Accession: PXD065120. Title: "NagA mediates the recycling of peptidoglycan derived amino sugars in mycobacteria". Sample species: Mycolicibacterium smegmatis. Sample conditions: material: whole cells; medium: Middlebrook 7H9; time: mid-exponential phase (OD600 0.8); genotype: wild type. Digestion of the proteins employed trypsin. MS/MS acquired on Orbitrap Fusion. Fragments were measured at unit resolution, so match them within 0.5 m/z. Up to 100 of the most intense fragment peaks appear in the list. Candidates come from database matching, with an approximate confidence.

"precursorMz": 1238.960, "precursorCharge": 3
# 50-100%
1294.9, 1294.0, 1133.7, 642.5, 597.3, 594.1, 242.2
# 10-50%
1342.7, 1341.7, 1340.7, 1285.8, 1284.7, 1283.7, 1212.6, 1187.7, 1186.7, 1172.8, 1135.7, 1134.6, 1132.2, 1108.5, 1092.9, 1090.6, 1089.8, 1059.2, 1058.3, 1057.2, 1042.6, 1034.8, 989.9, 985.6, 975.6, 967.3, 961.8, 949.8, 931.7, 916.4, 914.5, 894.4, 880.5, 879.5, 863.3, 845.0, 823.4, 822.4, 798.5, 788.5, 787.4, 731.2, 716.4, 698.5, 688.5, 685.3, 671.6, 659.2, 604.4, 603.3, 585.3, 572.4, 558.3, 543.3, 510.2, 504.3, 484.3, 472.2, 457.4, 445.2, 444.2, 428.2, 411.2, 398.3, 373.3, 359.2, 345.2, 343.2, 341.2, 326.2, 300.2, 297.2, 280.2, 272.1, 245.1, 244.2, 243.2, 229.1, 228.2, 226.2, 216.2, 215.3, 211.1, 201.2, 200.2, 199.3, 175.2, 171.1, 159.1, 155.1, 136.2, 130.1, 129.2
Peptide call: AGLMMVLLDEDEKAHQDAFIFGPPPLGPGAPPLDR
Confidence: 0.99
Close rivals: none found
PTMs: none; Calculated monoisotopic mass: 3713.8586 Da; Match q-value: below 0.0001; Measured neutral mass: 3713.858 Da; Order not fixed by the main ion series: A1-L3, L8-K13, A14-Q16, D17-F19, I20-F21, P25-L26, P28-A30, P31-D34
Fragment assignments:
175.2  y1
242.2  b3
345.2  a4
373.3  b4
504.3  b5
585.3  b6-H2O
594.1  y12^2
597.3  y5
603.3  b6
642.5  y13^2
688.5  a7
716.4  b7
822.4  y8
879.5  y9
880.5  y9 M+1
967.3  y19^2
975.6  y10-NH3 or b18-H2O^2
1058.3  b19^2
1089.8  y11
1090.6  y11 M+1
1135.7  y22^2
1186.7  y12
1187.7  y12 M+1
1283.7  y13
1284.7  y13 M+1
1340.7  y14